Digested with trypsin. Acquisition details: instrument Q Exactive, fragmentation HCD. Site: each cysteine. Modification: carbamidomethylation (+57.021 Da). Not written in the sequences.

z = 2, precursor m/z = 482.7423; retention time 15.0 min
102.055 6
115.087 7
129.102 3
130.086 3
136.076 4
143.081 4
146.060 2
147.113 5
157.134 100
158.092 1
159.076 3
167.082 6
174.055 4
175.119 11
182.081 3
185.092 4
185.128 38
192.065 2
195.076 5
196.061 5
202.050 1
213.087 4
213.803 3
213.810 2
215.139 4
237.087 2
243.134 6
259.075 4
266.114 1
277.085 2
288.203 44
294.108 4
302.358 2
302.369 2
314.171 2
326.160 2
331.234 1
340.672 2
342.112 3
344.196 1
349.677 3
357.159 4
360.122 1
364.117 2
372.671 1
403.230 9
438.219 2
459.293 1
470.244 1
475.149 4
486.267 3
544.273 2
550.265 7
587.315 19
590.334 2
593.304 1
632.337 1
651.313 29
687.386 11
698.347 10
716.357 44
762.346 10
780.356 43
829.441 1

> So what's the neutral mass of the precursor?
963.470 Da, i.e. (m/z − 1.00728) × 2.

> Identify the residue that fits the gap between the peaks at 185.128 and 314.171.
Taking the difference yields 129.043, in agreement with glutamate (E), residue mass 129.043.

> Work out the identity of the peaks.
157.134  a2+
288.203  y2+
716.357  y6-CH4SO+
780.356  y6+
185.128  b2+
651.313  y5+
587.315  y5-CH4SO+
175.119  y1+
762.346  y6-H2O+
403.230  y3+
550.265  y4+
102.055  imm(E)
243.134  LE internal
215.139  LE-CO internal
486.267  y4-CH4SO+
314.171  b3+
326.160  y5++
438.219  y7-H2O++
364.117  TM[Oxidation]D internal
829.441  y7-CH4SO+
158.092  y1-NH3+

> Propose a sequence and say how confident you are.
ALETM[Oxidation]DLR (secure, 99%)